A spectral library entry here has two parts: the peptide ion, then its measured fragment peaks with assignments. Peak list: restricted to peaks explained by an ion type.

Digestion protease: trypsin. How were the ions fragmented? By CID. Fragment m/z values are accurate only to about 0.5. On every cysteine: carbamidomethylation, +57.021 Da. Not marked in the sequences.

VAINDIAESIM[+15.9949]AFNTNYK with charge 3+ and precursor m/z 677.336
513.8 = 24 <b10(2+)>
525.2 = 42 <y4>
587.4 = 74 <b11(2+)>
622.6 = 69 <b12(2+)>
626.3 = 33 <b6>
639.4 = 38 <y5>
667.6 = 100 <y11(2+)>
702.8 = 30 <y12(2+)>
786.3 = 87 <y6>
787.3 = 56 <y6 isotope>
803.9 = 23 <b15(2+)>
817.0 = 42 <y14(2+)>
826.4 = 30 <b8>
857.4 = 50 <y7>
858.4 = 26 <y7 isotope>
930.6 = 43 <y16(2+)>
1004.4 = 43 <y8>
1005.3 = 28 <y8 isotope>
Confidence in the match: very strong, 99%

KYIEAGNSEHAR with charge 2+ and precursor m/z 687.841
512.3 = 26 <y4>
516.2 = 100 <b4-18>
599.3 = 25 <y5>
605.5 = 69 <b5>
624.2 = 50 <y11(2+)>
644.2 = 38 <b6-18>
662.3 = 58 <b6>
770.3 = 26 <y7>
841.4 = 83 <y8>
842.2 = 23 <y8 isotope>
970.5 = 32 <y9>
992.5 = 20 <b9>
1083.5 = 44 <y10>
1200.5 = 17 <b11>
1246.5 = 44 <y11>
Confidence in the match: very strong, 99%

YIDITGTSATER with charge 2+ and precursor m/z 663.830
249.1 = 18 <a2>
277.0 = 15 <b2>
392.1 = 31 <b3>
405.2 = 12 <y3>
476.2 = 11 <y4>
505.2 = 22 <b4>
563.3 = 25 <y5>
578.2 = 9 <a5>
582.3 = 18 <y11(2+)>
588.2 = 15 <b5-18>
606.2 = 36 <b5>
654.6 = 92 <prec-18(2+)>
703.3 = 13 <y7-18>
721.4 = 83 <y7>
722.3 = 17 <y7 isotope>
764.3 = 10 <b7>
822.4 = 100 <y8>
823.4 = 32 <y8 isotope>
935.5 = 16 <y9>
1050.5 = 61 <y10>
1051.5 = 27 <y10 isotope>
Confidence in the match: very strong, 99%